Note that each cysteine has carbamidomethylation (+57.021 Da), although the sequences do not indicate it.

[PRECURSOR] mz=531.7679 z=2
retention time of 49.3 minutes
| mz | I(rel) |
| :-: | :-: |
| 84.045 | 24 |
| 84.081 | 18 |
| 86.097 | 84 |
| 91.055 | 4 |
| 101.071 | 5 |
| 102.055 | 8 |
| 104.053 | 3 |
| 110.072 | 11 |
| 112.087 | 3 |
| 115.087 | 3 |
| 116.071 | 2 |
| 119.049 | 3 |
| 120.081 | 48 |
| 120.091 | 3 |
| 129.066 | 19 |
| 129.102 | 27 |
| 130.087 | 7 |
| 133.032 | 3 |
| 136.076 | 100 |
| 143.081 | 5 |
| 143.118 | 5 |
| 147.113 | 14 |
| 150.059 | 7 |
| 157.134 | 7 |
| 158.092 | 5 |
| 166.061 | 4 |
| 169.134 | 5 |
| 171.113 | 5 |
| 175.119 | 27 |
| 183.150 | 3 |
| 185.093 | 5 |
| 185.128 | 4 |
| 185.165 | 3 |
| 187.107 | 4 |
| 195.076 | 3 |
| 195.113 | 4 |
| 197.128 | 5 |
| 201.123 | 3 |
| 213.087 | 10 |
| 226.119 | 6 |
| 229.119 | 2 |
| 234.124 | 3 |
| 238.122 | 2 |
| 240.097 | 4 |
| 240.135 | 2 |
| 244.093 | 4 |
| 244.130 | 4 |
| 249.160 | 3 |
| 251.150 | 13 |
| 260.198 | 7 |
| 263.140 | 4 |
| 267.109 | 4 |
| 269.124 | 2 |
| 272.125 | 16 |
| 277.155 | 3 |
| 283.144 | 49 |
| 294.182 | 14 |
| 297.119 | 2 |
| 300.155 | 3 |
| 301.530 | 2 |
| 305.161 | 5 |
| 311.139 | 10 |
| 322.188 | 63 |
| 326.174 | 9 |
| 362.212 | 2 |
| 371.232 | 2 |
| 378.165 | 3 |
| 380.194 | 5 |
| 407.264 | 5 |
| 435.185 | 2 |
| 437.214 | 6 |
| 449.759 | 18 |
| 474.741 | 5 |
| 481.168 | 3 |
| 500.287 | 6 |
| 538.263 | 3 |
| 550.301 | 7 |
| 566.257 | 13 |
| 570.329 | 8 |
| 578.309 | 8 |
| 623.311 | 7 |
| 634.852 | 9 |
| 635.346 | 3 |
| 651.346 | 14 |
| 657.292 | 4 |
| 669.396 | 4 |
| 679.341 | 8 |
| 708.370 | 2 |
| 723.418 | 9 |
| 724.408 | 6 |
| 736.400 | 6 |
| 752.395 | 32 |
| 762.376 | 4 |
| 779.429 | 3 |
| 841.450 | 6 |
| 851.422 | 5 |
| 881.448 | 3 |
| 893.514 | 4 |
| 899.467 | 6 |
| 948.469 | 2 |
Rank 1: YFTTLDFR (99%)
Precursor mass error: +2.9 ppm; Species: Streptomyces peucetius; Measured neutral mass: 1061.521 Da
Peak annotations: Imm-L/I = 86.097 | Imm-R-NH3 = 112.087 | Imm-F = 120.081 | Imm-Y = 136.076 | y1-NH3 = 158.092 | y1 = 175.119 | internal-LD-CO = 201.123 | internal-LD = 229.119 | a2 = 283.144 | y2-NH3 = 305.161 | b2 = 311.139 | y2 = 322.188 | y5^2 = 326.174 | y3 = 437.214 | y4 = 550.301 | y5 = 651.346 | y6 = 752.395 | y7-H2O = 881.448 | y7 = 899.467
Probably mixed in: LHEEGIAGDVYLFK [z=3] - y1 = 147.113 | b2 = 251.150 | y2 = 294.182 | b3 = 380.194 | y3 = 407.264 | b5 = 566.257 | y4 = 570.329 | y5 = 669.396 | b6 = 679.341 | y7 = 841.450

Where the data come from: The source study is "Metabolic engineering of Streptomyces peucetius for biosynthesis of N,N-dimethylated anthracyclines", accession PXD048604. The sample under study is from Streptomyces peucetius subsp. caesius. The protease used was trypsin. These are HCD spectra acquired on Q Exactive HF.